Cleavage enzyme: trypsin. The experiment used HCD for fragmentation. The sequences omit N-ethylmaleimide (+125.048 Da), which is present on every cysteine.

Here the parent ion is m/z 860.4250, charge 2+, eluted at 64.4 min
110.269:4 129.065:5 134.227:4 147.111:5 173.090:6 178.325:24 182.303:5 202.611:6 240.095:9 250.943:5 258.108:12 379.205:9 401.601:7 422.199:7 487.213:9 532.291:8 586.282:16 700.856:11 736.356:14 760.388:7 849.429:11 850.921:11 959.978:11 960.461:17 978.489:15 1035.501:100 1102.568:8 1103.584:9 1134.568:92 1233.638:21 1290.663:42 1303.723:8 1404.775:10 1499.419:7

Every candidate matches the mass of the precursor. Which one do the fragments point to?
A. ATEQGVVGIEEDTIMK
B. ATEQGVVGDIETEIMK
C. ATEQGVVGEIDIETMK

The answer is C. Count the b and y ions that match: 10 for A, 9 for B and 12 for C.

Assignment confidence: confident, 99%
Matched peaks: 147.111 y_1 | 173.090 b_2 | 240.095 int EQ-H2O | 258.108 int EQ | 379.205 y_3 | 487.213 b_5 | 586.282 b_6 | 700.856 y_13-H2O^2+ | 736.356 y_6 | 849.429 y_7 | 960.461 y_8-H2O | 978.489 y_8 | 1035.501 y_9 | 1134.568 y_10 | 1233.638 y_11 | 1290.663 y_12